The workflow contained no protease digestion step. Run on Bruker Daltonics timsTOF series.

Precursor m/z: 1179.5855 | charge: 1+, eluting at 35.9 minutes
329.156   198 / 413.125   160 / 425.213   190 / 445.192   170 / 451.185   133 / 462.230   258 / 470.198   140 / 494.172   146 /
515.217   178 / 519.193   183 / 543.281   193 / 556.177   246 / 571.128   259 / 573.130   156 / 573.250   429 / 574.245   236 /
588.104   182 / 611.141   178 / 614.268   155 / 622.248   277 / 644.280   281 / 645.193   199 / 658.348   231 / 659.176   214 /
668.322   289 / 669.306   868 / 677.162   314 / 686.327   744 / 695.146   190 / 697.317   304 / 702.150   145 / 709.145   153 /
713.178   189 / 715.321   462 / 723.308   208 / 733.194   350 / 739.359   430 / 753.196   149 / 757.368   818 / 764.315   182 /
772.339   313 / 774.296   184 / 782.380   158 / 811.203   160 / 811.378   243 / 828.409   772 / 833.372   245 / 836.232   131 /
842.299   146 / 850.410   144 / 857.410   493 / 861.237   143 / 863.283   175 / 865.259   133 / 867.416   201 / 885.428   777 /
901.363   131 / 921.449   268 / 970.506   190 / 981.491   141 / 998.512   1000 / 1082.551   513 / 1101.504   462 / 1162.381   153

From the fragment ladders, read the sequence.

In neutral form, the 1+ precursor at m/z 1179.5855 has a mass of 1178.578 Da.

Beginning at a proton (1.007), read the b ions from the N-terminus:
b? 445.192: +444.185 = a gap, not read here
b? 573.250: +128.058 = Q
b? 686.327: +113.077 = L/I
b? 757.368: +71.041 = A
b? 828.409: +71.041 = A
b? 885.428: +57.019 = G
b? 998.512: +113.084 = L/I
(MH+ - H2O) less the final b ion: 163.06 = Y

These steps get as far as [gap 444.185]QLAAGLY, leaving the gaps open. Read L as L or I.

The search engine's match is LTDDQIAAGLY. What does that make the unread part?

444.185 = LTDD (calculated 444.186)
Whole peptide: calculated 1178.582 Da, measured 1178.578.

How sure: 99%
Peak labels: 445.192 [b(4)], 573.250 [b(5)], 686.327 [b(6)], 757.368 [b(7)], 828.409 [b(8)], 885.428 [b(9)], 998.512 [b(10)], 668.322 [b(6)-H2O], 669.306 [b(6)-NH3], 739.359 [b(7)-H2O], 811.378 [b(8)-NH3], 867.416 [b(9)-H2O], 981.491 [b(10)-NH3], 658.348 [a(6)], 970.506 [a(10)], 574.245 [b(5) iso1]